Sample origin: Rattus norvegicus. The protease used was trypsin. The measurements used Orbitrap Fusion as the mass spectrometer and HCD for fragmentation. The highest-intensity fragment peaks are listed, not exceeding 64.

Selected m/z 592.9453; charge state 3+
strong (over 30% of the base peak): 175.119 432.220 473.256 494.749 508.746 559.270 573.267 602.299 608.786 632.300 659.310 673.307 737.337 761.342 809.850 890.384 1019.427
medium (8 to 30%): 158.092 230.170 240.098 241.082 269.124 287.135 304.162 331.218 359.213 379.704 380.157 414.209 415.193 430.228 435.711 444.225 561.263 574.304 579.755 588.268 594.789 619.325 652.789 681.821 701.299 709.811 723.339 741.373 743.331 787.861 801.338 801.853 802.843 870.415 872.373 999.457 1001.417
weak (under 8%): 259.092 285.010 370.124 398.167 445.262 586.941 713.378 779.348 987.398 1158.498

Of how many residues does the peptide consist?
12 residues in total.

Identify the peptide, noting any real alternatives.
#1 [TMT6plex]-ENEREEEAEQER, probability 99%

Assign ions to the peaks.
b9^2 at 673.307, y1 at 175.119, b7^2 at 573.267, y5 at 632.300, b8^2 at 608.786, y3 at 432.220, b2 at 473.256, y6 at 761.342, b10^2 at 737.337, b3 at 602.299, y7 at 890.384, b6^2 at 508.746, y8 at 1019.427, y11^2 at 709.811, y9^2 at 588.268, b4^2 at 379.704, b4-NH3 at 741.373, y1-NH3 at 158.092, b1 at 359.213, b5-NH3 at 870.415, b11^2 at 801.853, a3 at 574.304, tag ion at 230.170, EE-H2O internal at 241.082, b5-NH3^2 at 435.711, y8-H2O at 1001.417, y6-H2O at 743.331, b6-NH3 at 999.457, y4 at 561.263, b5^2 at 444.225, y7-H2O at 872.373, y9-NH3^2 at 579.755, y3-NH3 at 415.193, y10^2 at 652.789, y2 at 304.162, y3-H2O at 414.209, y11-NH3^2 at 701.299, y2-NH3 at 287.135, a1 at 331.218, prec-H2O^3 at 586.941, EE internal at 259.092, y9-NH3 at 1158.498, a2 at 445.262

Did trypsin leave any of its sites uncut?
Yes; the enzyme missed 1, after R4.